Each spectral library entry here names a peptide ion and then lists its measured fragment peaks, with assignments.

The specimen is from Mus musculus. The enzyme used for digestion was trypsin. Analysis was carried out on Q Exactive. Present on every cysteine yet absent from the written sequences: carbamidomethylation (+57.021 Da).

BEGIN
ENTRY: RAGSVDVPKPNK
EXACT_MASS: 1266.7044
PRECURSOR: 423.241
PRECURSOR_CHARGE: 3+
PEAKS
101.0712 [6],
102.0554 [7],
110.0714 [16],
112.0762 [6],
112.0866 [8] immonium R-NH3,
115.0869 [5],
120.0807 [10],
127.0868 [7],
129.0656 [8],
129.1022 [77] y1-H2O,
130.0864 [18] y1-NH3,
136.0757 [6],
141.0659 [5],
143.1180 [6],
147.0761 [13],
147.1124 [27] y1,
155.0812 [45],
171.1491 [10],
173.0922 [7],
173.1285 [6],
175.0710 [10],
175.1189 [19],
183.0761 [56],
187.1085 [5],
199.1801 [5],
201.0867 [6],
212.1028 [8],
212.3465 [7],
221.1282 [6],
226.1184 [8],
226.1541 [12],
248.1597 [14],
254.1134 [14],
260.1961 [10],
261.1567 [5] y2,
262.1524 [5],
267.1152 [11],
292.1808 [16] y5^2,
323.1338 [7],
323.8157 [6],
340.1982 [6] y3-H2O,
341.1847 [7] y3-NH3,
358.2080 [54] y3,
361.2449 [8],
369.7158 [24],
372.1981 [20] b4,
376.1931 [11],
380.2059 [5],
400.2308 [6],
406.2067 [6],
415.2120 [5],
471.2683 [17] b5,
489.2766 [16],
514.3105 [5],
523.2980 [7],
576.3096 [50],
583.3561 [28] y5,
586.2933 [100] b6,
616.3140 [7],
646.3534 [12],
647.3472 [56],
672.3739 [20],
685.3640 [7] b7,
759.4100 [11]
END
Posterior probability: 99%

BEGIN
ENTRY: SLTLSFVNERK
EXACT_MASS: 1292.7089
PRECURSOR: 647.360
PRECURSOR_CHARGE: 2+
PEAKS
101.0715 [4],
102.0554 [5] immonium E,
104.0530 [3],
110.0716 [6],
120.0808 [10] immonium F,
129.1022 [17] y1-H2O,
130.0866 [5] y1-NH3,
136.0755 [9],
143.1176 [7],
147.0762 [3],
147.1125 [10] y1,
169.1333 [4],
171.1128 [4],
173.1283 [100] a2,
175.1185 [6],
187.1439 [37] internal LT-CO,
197.1279 [5] internal LT-H2O,
201.1232 [68] b2,
207.1129 [3],
215.1389 [19] internal LT,
217.0820 [3],
229.1185 [4],
242.1498 [3],
256.1646 [5],
257.1469 [4],
258.1446 [5],
261.1566 [4],
274.1770 [3] a3,
284.1601 [46] b3-H2O,
302.1706 [47] b3,
303.2138 [10] y2,
369.2490 [9],
371.1917 [3],
396.7209 [3] y6^2,
397.2457 [9] b4-H2O,
418.2031 [3],
431.2301 [4] y7-H2O^2,
432.2534 [4] y3,
440.2374 [12] y7^2,
466.2666 [3],
484.2761 [3] b5-H2O,
496.7779 [7] y8^2,
517.2718 [4],
529.2748 [4] y4-NH3,
538.3005 [5] y9-H2O^2,
546.2994 [20] y4,
547.3029 [22] y9^2,
628.3433 [3] y5-NH3,
638.3495 [3] precursor-H2O^2,
645.3669 [27] y5,
664.3374 [6],
733.3597 [3],
751.3708 [13],
792.4352 [37] y6,
794.4254 [3],
861.4608 [5] y7-H2O,
862.4468 [7] y7-NH3,
864.4523 [5],
879.4676 [95] y7,
964.4643 [3],
965.5023 [7],
992.5512 [35] y8,
1076.5693 [3] y9-NH3,
1093.5989 [39] y9
END
Posterior probability: 99%